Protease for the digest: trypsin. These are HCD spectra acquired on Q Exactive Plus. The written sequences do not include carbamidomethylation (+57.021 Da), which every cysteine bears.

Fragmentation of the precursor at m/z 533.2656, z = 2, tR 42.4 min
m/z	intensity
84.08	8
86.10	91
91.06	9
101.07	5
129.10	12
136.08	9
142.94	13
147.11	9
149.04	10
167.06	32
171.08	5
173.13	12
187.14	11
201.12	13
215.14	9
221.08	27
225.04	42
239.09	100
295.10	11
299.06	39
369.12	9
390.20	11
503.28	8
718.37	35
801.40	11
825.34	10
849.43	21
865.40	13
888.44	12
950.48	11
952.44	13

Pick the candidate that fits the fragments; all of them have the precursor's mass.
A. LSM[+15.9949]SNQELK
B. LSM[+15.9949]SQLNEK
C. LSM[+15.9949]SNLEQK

LSM[+15.9949]SQLNEK, listed as B. Compare the matched b and y ions: 5 for A, 7 for B and 5 for C.

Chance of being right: 0.99
Peak assignments:
ion	m/z
imm K-NH3	84.08
imm L/I	86.10
imm Q	101.07
y(1)-H2O	129.10
y(1)	147.11
a(2)	173.13
b(2)	201.12
y(3)	390.20
y(4)	503.28
y(6)	718.37
y(7)-CH4SO	801.40
y(7)	865.40
y(8)-CH4SO	888.44
y(8)	952.44